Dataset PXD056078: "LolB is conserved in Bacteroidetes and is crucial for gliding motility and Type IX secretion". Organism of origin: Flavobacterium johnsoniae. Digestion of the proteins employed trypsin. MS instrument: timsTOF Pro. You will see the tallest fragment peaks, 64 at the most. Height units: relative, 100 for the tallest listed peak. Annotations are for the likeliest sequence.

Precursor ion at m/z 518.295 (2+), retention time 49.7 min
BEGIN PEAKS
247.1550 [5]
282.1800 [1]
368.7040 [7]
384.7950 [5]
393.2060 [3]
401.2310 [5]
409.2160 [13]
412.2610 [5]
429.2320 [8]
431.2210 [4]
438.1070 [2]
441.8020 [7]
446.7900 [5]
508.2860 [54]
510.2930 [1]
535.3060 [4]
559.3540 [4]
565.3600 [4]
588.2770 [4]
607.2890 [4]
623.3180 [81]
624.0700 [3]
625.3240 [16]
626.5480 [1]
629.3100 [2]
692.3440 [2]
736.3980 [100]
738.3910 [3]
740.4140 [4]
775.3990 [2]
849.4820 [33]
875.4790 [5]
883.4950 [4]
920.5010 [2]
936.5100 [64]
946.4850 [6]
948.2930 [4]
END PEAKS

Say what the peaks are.
- y6, 736.3980
- y5, 623.3180
- y8, 936.5100
- y4, 508.2860
- y7, 849.4820
- y3, 409.2160
- int(SILD), 429.2320
- y6++, 368.7040
- b3-H2O, 282.1800
- b5-H2O, 510.2930

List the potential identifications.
{"VSILDVFSR": "secure"}

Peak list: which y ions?
y3, y4, y5, y6, y7 and y8.